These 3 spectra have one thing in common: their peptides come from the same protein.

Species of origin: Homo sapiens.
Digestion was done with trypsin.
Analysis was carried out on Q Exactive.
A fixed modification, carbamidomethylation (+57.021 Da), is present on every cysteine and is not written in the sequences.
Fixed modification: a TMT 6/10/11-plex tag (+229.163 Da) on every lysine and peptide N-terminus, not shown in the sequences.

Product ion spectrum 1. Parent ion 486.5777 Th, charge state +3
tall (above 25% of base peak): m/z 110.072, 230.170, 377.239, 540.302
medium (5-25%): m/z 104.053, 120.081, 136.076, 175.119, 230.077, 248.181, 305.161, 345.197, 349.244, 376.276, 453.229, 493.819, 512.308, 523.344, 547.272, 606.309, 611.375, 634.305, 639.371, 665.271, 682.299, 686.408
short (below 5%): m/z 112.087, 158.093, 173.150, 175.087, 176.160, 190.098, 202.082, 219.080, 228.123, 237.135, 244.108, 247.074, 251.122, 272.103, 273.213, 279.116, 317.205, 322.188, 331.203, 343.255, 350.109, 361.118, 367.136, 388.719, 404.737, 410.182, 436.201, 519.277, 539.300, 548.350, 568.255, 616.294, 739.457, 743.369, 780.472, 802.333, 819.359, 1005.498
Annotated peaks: 104.053 [immonium M]; 110.072 [immonium H]; 112.087 [immonium R-NH3]; 120.081 [immonium F]; 136.076 [immonium Y]; 158.093 [y1-NH3]; 175.119 [y1]; 202.082 [internal ND-CO]; 219.080 [internal DM-CO]; 230.077 [internal ND]; 230.170 [whole tag]; 237.135 [internal VH]; 247.074 [internal DM]; 251.122 [internal MF-CO]; 279.116 [internal MF]; 305.161 [y2-NH3]; 322.188 [y2]; 349.244 [a1]; 361.118 [internal NDM]; 367.136 [internal HND]; 377.239 [b1]; 388.719 [b4²⁺]; 410.182 [y6²⁺]; 436.201 [y3-NH3]; 453.229 [y3]; 512.308 [a2]; 540.302 [b2]; 568.255 [y4]; 611.375 [a3]; 639.371 [b3]; 665.271 [y5-NH3]; 682.299 [y5]; 802.333 [y6-NH3]; 819.359 [y6]; 1005.498 [b6]
Suggested sequence: FYVHNDMFR
Match confidence: 99%

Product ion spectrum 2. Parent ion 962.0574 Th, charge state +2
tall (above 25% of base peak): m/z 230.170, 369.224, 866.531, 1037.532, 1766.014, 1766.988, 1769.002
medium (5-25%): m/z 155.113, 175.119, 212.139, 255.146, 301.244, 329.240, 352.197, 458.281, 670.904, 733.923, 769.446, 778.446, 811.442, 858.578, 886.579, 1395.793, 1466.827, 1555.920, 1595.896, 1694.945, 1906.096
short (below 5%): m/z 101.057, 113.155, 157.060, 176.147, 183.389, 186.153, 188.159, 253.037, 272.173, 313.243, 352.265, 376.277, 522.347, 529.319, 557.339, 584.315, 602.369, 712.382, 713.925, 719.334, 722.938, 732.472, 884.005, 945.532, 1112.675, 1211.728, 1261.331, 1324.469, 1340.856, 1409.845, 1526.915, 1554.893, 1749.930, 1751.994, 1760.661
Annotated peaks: 175.119 [y1]; 230.170 [whole tag]; 255.146 [y2-NH3]; 272.173 [y2]; 301.244 [a1]; 329.240 [b1]; 352.197 [y3-NH3]; 369.224 [y3]; 458.281 [b2]; 529.319 [b3]; 584.315 [y5]; 712.382 [y6]; 713.925 [b9²⁺]; 769.446 [b10-NH3²⁺]; 811.442 [y7]; 858.578 [a4]; 886.579 [b4]; 1037.532 [y9]; 1112.675 [b6]; 1211.728 [b7]; 1554.893 [b10]
Suggested sequence: VEAKPEVQSQPPR
Match confidence: 99%

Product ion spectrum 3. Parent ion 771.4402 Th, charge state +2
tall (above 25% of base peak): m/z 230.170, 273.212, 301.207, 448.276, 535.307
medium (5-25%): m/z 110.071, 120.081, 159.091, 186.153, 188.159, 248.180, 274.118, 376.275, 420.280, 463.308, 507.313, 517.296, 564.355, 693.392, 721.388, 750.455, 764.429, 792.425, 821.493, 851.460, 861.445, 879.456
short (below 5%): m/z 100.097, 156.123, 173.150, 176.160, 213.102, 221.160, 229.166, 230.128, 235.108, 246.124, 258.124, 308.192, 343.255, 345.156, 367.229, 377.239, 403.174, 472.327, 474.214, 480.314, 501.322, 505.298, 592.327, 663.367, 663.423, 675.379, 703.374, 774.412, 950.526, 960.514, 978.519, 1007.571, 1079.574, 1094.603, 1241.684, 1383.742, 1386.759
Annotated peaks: 120.081 [immonium F]; 159.091 [immonium W]; 230.128 [internal WA-CO]; 230.170 [whole tag]; 235.108 [internal FS]; 246.124 [internal SW-CO]; 258.124 [internal WA]; 273.212 [a1]; 274.118 [internal SW]; 301.207 [b1]; 345.156 [internal SWA]; 376.275 [y1]; 420.280 [a2]; 448.276 [b2]; 463.308 [y2]; 507.313 [a3]; 517.296 [b3-H2O]; 535.307 [b3]; 564.355 [y3]; 663.423 [y4]; 693.392 [a4]; 703.374 [b4-H2O]; 721.388 [b4]; 750.455 [y5]; 764.429 [a5]; 774.412 [b5-H2O]; 792.425 [b5]; 821.493 [y6]; 851.460 [a6]; 861.445 [b6-H2O]; 879.456 [b6]; 950.526 [a7]; 960.514 [b7-H2O]; 978.519 [b7]; 1007.571 [y7]; 1079.574 [b8]; 1094.603 [y8]
Suggested sequence: AFSWASVTSK
Match confidence: 99%

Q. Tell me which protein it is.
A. Ras GTPase-activating protein-binding protein 2 (G3BP2, Q9UN86).

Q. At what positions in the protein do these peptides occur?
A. FYVHNDMFR (124-132), AFSWASVTSK (243-252), VEAKPEVQSQPPR (278-290).

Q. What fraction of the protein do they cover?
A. covered=32; length=482 residues; coverage=7%